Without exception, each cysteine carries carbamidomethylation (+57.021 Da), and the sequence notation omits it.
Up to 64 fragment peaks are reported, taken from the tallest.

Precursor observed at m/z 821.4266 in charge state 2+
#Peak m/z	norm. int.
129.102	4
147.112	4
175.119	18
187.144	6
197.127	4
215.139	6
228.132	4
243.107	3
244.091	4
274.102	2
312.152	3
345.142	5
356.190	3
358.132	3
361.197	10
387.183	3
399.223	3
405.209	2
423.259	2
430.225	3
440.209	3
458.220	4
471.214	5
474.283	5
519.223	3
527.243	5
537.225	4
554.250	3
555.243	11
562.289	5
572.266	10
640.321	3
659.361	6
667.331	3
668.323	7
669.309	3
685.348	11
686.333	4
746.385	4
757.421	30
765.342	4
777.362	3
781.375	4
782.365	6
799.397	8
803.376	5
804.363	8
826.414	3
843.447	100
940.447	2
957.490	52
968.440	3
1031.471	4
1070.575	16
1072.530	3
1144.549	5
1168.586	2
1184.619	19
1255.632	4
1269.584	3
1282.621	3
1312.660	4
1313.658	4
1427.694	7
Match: LTDGANLNPSGQIWR (strong)
Elemental formula: C71H112N22O23; Precursor error: +7.0 ppm; Matched intensity: 75%; Backbone bonds with an ion: 12 of 14; Neutral mass: 1640.839 Da; Residues the ladder does not order: L1-T2, G11-Q12
Fragment matches: 175.119 y1, 187.144 a2, 197.127 b2-H2O, 215.139 b2, 228.132 int NL, 243.107 int GAN, 244.091 int DGA, 274.102 int TDG, 312.152 b3-H2O, 345.142 int TDGA, 356.190 int GANL, 358.132 int DGAN, 361.197 y2, 387.183 b4, 440.209 b5-H2O, 458.220 b5, 474.283 y3, 554.250 b6-H2O, 555.243 b6-NH3, 572.266 b6, 659.361 y5, 667.331 b7-H2O, 668.323 b7-NH3, 685.348 b7, 746.385 y6, 781.375 b8-H2O, 782.365 b8-NH3, 799.397 b8, 826.414 y7-NH3, 843.447 y7, 940.447 y8-NH3, 957.490 y8, 1070.575 y9, 1184.619 y10, 1255.632 y11, 1312.660 y12, 1313.658 y12 13C, 1427.694 y13

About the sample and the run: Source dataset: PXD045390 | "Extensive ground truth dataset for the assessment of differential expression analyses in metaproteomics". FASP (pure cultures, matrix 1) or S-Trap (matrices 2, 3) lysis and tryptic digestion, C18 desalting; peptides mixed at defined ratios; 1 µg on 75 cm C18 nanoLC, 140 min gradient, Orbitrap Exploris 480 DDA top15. The protease here was trypsin. Spectra were recorded on Orbitrap Exploris 480 using HCD fragmentation.